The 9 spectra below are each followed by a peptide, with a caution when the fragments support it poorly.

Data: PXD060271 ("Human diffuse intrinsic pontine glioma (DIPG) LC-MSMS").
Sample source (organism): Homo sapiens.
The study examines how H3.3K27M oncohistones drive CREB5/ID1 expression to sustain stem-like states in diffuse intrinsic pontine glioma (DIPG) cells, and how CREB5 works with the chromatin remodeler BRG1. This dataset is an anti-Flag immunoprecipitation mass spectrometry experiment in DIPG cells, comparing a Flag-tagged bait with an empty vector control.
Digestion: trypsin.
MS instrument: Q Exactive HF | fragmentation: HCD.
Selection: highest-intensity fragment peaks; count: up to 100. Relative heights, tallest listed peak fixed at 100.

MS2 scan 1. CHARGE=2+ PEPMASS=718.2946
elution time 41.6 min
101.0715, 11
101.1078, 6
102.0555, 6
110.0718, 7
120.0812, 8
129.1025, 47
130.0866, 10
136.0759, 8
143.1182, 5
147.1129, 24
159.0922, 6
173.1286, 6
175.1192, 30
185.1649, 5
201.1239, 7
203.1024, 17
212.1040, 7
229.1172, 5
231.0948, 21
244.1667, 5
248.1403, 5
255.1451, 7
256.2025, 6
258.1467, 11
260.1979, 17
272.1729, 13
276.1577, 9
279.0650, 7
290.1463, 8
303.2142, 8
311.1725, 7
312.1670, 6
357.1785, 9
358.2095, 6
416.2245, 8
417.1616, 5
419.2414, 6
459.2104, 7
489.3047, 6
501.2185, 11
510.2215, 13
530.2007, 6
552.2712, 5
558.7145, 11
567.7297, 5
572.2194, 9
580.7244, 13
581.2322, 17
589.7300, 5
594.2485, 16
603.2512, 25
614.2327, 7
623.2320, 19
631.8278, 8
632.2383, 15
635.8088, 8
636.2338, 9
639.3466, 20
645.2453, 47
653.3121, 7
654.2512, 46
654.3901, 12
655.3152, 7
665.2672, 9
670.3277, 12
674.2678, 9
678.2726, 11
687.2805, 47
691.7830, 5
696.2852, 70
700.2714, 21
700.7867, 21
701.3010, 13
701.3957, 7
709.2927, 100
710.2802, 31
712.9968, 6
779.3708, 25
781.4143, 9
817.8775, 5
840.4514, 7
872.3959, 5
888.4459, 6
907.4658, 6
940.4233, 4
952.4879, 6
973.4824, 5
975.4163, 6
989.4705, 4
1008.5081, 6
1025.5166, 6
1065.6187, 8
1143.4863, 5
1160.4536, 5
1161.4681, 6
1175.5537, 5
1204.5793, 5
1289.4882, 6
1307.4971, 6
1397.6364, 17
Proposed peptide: TEADAEKTFEEK plus a calcium ion in place of two protons (+37.947 Da), site not determined (90%)
Fragment assignments: 147.1129 [y1] | 276.1577 [y2] | 552.2712 [y4] | 653.3121 [y5] | 781.4143 [y6] | 510.2215 [y8 2+] | 567.7297 [y9 2+] | 603.2512 [y10 2+] | 231.0948 [b2] | 417.1616 [b4] | 1160.4536 [b10] | 580.7244 [b10 2+] | 1289.4882 [b11] | 645.2453 [b11 2+] | 129.1025 [y1-H2O] | 130.0866 [y1-NH3] | 258.1467 [y2-H2O] | 501.2185 [y8-H2O 2+] | 594.2485 [y10-H2O 2+] | 572.2194 [b10-NH3 2+] | 636.2338 [b11-H2O 2+] | 203.1024 [a2] | 709.2927 [precursor-H2O 2+] | 101.1078 [imm K] | 102.0555 [imm E] | 120.0812 [imm F]

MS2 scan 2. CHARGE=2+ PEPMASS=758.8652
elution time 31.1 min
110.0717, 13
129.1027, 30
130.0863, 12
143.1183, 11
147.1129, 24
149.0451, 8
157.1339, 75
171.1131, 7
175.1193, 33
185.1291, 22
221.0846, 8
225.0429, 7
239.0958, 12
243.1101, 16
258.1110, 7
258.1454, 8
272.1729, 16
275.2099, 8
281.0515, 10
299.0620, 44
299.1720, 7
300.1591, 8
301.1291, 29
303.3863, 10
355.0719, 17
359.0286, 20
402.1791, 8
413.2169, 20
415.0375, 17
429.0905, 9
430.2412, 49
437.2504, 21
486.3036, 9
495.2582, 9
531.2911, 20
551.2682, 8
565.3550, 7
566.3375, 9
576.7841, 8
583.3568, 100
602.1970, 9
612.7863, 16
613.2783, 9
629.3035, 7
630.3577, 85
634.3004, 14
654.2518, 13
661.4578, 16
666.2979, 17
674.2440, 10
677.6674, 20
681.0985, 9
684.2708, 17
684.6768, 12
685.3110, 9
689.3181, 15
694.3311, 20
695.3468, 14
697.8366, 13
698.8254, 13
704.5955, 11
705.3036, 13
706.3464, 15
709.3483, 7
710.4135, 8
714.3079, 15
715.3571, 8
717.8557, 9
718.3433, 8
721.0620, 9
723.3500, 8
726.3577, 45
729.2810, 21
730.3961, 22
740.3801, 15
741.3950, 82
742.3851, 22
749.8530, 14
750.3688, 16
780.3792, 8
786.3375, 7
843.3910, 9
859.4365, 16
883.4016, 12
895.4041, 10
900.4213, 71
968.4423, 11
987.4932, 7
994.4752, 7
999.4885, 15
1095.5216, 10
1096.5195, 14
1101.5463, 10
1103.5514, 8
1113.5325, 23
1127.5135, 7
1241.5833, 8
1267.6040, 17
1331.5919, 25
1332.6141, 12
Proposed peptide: AIDDNQEM[Oxidation]PPNKK via the M+1 peak (99%)
Molecular formula: C62H102N18O24S | Calculated monoisotopic mass: 1514.7035 Da | Residues whose order the peaks leave open: A1-I2, P10-N11
Fragment assignments: 147.1129 [y1] | 275.2099 [y2] | 486.3036 [y4] | 583.3568 [y5] | 730.3961 [y6] | 859.4365 [y7] | 987.4932 [y8] | 1101.5463 [y9] | 551.2682 [y9 2+] | 1331.5919 [y11] | 666.2979 [y11 2+] | 185.1291 [b2] | 300.1591 [b3] | 786.3375 [b7] | 685.3110 [b12 2+] | 129.1027 [y1-H2O] | 130.0863 [y1-NH3] | 566.3375 [y5-NH3] | 634.3004 [y11-CH4SO 2+] | 157.1339 [a2] | 726.3577 [precursor-CH4SO 2+] | 749.8530 [precursor-NH3 2+] | 437.2504 [internal PPNK]

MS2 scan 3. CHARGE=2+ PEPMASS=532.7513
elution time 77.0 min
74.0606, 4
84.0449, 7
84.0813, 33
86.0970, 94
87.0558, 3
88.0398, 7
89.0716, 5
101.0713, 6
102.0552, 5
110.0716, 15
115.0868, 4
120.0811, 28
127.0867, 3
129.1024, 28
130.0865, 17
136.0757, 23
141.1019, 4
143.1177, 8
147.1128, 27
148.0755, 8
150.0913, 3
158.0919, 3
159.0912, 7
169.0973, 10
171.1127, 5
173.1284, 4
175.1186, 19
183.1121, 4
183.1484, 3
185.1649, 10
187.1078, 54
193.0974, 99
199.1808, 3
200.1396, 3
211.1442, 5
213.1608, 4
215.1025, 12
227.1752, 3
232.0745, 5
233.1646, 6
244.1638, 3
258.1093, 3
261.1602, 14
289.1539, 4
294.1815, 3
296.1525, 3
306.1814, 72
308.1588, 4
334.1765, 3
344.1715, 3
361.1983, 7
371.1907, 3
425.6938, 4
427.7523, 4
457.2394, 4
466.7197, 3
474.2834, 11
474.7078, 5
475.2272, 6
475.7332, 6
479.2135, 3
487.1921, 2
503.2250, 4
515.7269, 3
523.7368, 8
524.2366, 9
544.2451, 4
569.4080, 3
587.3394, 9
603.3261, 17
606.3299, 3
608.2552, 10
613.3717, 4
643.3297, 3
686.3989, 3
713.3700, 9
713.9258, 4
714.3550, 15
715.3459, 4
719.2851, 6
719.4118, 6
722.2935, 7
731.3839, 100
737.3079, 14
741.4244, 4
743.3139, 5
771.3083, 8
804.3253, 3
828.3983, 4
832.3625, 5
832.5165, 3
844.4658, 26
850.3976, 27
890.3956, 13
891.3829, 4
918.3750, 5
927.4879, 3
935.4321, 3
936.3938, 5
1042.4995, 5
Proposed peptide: DVIEEYFK, carrying a sodium ion in place of a proton (+21.982 Da) at an undetermined site (90%)
Fragment assignments: 147.1128 [y1] | 294.1815 [y2] | 457.2394 [y3] | 737.3079 [y5] | 850.3976 [y6] | 425.6938 [y6 2+] | 475.2272 [y7 2+] | 215.1025 [b2] | 479.2135 [b4] | 608.2552 [b5] | 771.3083 [b6] | 918.3750 [b7] | 129.1024 [y1-H2O] | 130.0865 [y1-NH3] | 466.7197 [y7-NH3 2+] | 88.0398 [a1] | 187.1078 [a2] | 523.7368 [precursor-H2O 2+] | 524.2366 [precursor-NH3 2+] | 84.0449 [imm E-H2O] | 84.0813 [imm K-NH3] | 86.0970 [imm L/I] | 102.0552 [imm E] | 120.0811 [imm F] | 136.0757 [imm Y] | 475.7332 [y7 2+ isotope]

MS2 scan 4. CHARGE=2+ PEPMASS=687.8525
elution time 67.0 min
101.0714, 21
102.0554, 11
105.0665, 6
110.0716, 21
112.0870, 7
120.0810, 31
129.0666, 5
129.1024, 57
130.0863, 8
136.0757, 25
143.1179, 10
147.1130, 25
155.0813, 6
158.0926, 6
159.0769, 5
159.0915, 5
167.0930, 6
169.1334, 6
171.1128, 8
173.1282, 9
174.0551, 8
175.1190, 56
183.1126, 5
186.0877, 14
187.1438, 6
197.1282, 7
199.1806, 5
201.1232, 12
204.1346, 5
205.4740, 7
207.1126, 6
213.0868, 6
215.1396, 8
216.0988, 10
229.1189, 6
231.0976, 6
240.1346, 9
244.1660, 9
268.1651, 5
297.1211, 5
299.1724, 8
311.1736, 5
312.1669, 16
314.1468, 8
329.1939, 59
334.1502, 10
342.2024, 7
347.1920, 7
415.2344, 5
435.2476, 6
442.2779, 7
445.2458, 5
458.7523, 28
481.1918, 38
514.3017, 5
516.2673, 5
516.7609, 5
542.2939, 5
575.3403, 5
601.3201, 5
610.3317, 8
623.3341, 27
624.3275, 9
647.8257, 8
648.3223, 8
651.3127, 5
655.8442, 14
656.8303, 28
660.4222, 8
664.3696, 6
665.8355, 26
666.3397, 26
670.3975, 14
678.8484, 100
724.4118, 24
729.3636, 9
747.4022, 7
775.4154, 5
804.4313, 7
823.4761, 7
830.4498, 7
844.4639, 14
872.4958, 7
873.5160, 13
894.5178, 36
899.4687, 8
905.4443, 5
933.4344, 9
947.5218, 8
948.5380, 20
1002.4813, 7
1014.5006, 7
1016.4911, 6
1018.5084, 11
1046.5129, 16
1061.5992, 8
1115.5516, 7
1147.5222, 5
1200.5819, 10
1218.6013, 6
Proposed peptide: ETIDAVPNAIPGR plus a sodium ion in place of a proton (+21.982 Da), site not determined (90%)
Fragment assignments: 175.1190 [y1] | 329.1939 [y3] | 442.2779 [y4] | 724.4118 [y7] | 823.4761 [y8] | 894.5178 [y9] | 516.2673 [y10 2+] | 623.3341 [y12 2+] | 231.0976 [b2] | 481.1918 [b4] | 933.4344 [b9] | 1046.5129 [b10] | 1200.5819 [b12] | 158.0926 [y1-NH3] | 312.1669 [y3-NH3] | 610.3317 [y6-NH3] | 1014.5006 [y10-NH3] | 213.0868 [b2-H2O] | 102.0554 [a1] | 678.8484 [precursor-H2O 2+] | 268.1651 [internal AVP] | 299.1724 [internal NAI] | 311.1736 [internal VPN] | 112.0870 [imm R-NH3]

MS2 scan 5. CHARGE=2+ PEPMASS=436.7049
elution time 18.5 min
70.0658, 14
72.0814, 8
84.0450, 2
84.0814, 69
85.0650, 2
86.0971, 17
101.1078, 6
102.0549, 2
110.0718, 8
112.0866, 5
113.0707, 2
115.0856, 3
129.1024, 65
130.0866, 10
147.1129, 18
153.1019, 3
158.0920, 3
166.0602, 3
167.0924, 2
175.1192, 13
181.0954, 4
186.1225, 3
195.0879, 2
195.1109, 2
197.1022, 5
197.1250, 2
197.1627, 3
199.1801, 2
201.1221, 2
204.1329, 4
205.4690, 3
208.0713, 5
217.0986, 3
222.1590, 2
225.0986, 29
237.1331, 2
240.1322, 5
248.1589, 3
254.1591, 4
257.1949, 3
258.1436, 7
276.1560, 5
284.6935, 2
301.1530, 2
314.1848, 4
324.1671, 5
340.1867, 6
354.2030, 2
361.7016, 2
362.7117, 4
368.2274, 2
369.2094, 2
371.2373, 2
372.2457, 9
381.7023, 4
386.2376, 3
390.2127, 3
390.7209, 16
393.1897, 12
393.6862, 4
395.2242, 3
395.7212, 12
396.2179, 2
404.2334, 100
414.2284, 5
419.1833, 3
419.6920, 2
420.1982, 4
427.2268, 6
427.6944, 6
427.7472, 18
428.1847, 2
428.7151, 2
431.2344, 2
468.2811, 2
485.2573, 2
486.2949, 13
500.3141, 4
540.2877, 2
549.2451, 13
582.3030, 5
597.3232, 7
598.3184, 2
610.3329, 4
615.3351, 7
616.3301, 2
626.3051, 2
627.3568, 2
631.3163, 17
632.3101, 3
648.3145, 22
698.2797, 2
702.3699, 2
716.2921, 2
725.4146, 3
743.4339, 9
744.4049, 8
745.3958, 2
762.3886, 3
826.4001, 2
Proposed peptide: SHVEC[Propionamide]AR (70%)
Fragment assignments: 175.1192 [y1] | 420.1982 [y3] | 549.2451 [y4] | 648.3145 [y5] | 393.1897 [y6 2+] | 225.0986 [b2] | 324.1671 [b3] | 158.0920 [y1-NH3] | 197.1022 [a2] | 72.0814 [imm V] | 84.0450 [imm E-H2O] | 102.0549 [imm E] | 110.0718 [imm H] | 112.0866 [imm R-NH3]

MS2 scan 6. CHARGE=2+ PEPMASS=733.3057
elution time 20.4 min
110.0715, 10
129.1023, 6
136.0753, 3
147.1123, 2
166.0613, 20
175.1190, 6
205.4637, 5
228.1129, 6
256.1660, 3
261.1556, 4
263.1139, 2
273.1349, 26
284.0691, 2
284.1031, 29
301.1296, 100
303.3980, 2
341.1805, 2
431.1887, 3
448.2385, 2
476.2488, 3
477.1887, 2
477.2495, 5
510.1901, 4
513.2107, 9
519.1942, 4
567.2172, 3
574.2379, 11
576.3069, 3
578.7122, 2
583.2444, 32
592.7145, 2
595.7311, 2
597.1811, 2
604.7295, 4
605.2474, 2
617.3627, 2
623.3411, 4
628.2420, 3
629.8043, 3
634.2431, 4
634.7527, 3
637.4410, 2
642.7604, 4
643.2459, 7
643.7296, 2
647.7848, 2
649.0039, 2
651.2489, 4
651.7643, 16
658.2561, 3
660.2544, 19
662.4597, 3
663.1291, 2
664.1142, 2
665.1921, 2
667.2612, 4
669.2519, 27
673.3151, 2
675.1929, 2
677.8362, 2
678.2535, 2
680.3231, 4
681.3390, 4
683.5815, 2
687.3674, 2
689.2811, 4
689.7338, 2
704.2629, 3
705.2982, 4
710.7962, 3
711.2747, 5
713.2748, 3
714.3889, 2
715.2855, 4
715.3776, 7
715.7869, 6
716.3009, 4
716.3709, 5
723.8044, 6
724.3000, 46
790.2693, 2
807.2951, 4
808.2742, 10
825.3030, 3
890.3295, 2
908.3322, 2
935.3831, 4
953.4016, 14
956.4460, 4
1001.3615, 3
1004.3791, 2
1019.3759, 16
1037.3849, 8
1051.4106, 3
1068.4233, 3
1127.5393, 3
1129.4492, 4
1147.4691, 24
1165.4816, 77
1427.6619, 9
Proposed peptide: no confident match

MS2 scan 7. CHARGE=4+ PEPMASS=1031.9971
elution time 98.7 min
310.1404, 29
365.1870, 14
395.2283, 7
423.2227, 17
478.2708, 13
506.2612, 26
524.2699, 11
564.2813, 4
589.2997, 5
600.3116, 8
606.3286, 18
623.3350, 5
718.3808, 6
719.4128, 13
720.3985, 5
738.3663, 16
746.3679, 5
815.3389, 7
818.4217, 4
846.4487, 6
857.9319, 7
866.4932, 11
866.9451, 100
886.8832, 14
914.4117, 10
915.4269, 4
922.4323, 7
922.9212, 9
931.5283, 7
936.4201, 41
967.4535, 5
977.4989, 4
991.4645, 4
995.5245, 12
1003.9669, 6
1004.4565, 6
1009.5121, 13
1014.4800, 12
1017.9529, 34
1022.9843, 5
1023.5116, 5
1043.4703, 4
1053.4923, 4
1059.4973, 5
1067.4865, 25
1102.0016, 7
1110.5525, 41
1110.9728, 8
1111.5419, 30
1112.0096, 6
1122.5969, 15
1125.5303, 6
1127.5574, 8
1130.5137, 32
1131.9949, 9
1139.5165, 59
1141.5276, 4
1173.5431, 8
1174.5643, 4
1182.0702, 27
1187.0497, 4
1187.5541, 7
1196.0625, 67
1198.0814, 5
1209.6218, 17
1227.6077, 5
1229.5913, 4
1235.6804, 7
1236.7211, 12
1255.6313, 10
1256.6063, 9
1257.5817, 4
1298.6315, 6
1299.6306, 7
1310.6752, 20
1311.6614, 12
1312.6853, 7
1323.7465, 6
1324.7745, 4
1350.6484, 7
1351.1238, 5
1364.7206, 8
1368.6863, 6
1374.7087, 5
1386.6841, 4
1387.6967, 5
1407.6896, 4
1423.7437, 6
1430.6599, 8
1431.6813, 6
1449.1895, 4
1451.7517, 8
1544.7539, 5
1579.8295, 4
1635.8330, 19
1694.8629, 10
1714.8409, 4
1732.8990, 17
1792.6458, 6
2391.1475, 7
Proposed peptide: AESGWFHVEEDRNTNVYVSGLPPDITVDEFIQLMSK via the M+2 peak (99%)
Molecular formula: C184H276N46O60S | Calculated monoisotopic mass: 4121.9681 Da | Residues whose order the peaks leave open: A1-H7, E10-N15, S19-G20, P23-D24, M34-K36
Fragment assignments: 365.1870 [y3] | 478.2708 [y4] | 606.3286 [y5] | 719.4128 [y6] | 866.4932 [y7] | 995.5245 [y8] | 1110.5525 [y9] | 1209.6218 [y10] | 1310.6752 [y11] | 1423.7437 [y12] | 1635.8330 [y14] | 818.4217 [y14 2+] | 1732.8990 [y15] | 866.9451 [y15 2+] | 815.3389 [b7] | 914.4117 [b8] | 1043.4703 [b9] | 886.8832 [b15 2+] | 936.4201 [b16 2+] | 1017.9529 [b17 2+] | 1067.4865 [b18 2+] | 1139.5165 [b20 2+] | 1196.0625 [b21 2+] | 589.2997 [y5-NH3] | 857.9319 [y15-H2O 2+] | 1102.0016 [b19-H2O 2+] | 1130.5137 [b20-H2O 2+] | 1187.0497 [b21-H2O 2+] | 1187.5541 [b21-NH3 2+] | 1449.1895 [b26-NH3 2+] | 310.1404 [internal PPD] | 423.2227 [internal LPPD] | 524.2699 [internal PPDIT]

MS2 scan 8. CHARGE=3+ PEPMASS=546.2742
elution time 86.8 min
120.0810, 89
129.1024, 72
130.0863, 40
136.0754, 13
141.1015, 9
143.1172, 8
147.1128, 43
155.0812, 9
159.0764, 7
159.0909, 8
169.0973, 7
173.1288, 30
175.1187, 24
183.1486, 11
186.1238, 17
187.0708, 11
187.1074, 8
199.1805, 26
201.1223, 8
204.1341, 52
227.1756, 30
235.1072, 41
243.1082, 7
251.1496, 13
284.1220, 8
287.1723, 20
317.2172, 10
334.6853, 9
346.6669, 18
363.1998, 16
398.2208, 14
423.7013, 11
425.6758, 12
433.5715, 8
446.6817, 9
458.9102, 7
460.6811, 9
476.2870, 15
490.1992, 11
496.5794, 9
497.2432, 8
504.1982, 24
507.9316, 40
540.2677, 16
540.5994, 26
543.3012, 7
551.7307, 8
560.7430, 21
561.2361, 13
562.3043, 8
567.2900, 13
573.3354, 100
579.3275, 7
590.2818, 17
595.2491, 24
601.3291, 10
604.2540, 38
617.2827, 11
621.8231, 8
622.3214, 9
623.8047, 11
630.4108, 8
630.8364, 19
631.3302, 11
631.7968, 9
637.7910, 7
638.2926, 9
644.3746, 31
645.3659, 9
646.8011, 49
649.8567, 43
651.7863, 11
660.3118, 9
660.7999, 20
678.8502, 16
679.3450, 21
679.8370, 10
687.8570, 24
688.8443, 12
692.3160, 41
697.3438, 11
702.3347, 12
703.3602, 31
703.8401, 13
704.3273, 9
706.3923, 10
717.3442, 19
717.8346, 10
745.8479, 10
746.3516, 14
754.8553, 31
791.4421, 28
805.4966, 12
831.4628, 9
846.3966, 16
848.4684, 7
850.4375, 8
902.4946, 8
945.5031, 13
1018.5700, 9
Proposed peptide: DFNHINVELSLLGK with a calcium ion in place of two protons (+37.947 Da) (unlocalised) (90%)
Fragment assignments: 147.1128 [y1] | 204.1341 [y2] | 317.2172 [y3] | 630.4108 [y6] | 562.3043 [y10 2+] | 630.8364 [y11 2+] | 687.8570 [y12 2+] | 458.9102 [y12 3+] | 507.9316 [y13 3+] | 504.1982 [b8 2+] | 560.7430 [b9 2+] | 604.2540 [b10 2+] | 660.7999 [b11 2+] | 717.3442 [b12 2+] | 745.8479 [b13 2+] | 129.1024 [y1-H2O] | 130.0863 [y1-NH3] | 186.1238 [y2-H2O] | 187.1074 [y2-NH3] | 497.2432 [y9-NH3 2+] | 621.8231 [y11-H2O 2+] | 622.3214 [y11-NH3 2+] | 678.8502 [y12-H2O 2+] | 679.3450 [y12-NH3 2+] | 551.7307 [b9-H2O 2+] | 595.2491 [b10-H2O 2+] | 651.7863 [b11-H2O 2+] | 235.1072 [a2] | 540.2677 [precursor-H2O 3+] | 540.5994 [precursor-NH3 3+] | 120.0810 [imm F] | 746.3516 [b13 2+ isotope]

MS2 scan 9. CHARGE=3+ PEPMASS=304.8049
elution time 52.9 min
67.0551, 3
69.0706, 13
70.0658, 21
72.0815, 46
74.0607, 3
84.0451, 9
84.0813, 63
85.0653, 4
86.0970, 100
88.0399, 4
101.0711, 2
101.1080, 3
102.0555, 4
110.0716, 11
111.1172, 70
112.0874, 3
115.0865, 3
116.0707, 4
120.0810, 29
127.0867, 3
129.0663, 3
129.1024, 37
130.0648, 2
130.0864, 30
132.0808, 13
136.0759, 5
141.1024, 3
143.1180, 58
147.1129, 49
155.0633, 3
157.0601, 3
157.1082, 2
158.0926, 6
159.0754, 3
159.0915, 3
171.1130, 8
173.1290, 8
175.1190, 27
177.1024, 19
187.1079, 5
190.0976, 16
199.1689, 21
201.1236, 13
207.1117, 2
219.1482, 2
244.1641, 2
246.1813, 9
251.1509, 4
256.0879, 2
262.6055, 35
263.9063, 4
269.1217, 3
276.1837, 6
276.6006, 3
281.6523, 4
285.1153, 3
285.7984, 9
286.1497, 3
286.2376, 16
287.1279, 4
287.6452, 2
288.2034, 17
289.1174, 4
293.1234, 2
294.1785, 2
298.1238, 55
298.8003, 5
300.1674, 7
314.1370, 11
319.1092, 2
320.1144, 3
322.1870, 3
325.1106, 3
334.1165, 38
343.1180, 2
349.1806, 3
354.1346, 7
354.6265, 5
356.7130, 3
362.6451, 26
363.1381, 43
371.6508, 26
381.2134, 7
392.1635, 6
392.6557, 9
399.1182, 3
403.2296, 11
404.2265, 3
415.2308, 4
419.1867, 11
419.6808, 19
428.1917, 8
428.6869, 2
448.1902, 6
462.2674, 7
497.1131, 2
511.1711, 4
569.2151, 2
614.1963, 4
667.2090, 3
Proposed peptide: GLDVEDVK and a calcium ion in place of two protons (+37.947 Da), position not fixed by the fragments (90%)
Fragment assignments: 147.1129 [y1] | 74.0607 [y1 2+] | 246.1813 [y2] | 314.1370 [y5 2+] | 371.6508 [y6 2+] | 428.1917 [y7 2+] | 285.7984 [y7 3+] | 171.1130 [b2] | 129.1024 [y1-H2O] | 130.0864 [y1-NH3] | 511.1711 [y4-NH3] | 256.0879 [y4-NH3 2+] | 362.6451 [y6-H2O 2+] | 363.1381 [y6-NH3 2+] | 419.1867 [y7-H2O 2+] | 419.6808 [y7-NH3 2+] | 143.1180 [a2] | 298.8003 [precursor-H2O 3+] | 72.0815 [imm V] | 84.0813 [imm K-NH3] | 86.0970 [imm L/I] | 88.0399 [imm D] | 101.1080 [imm K]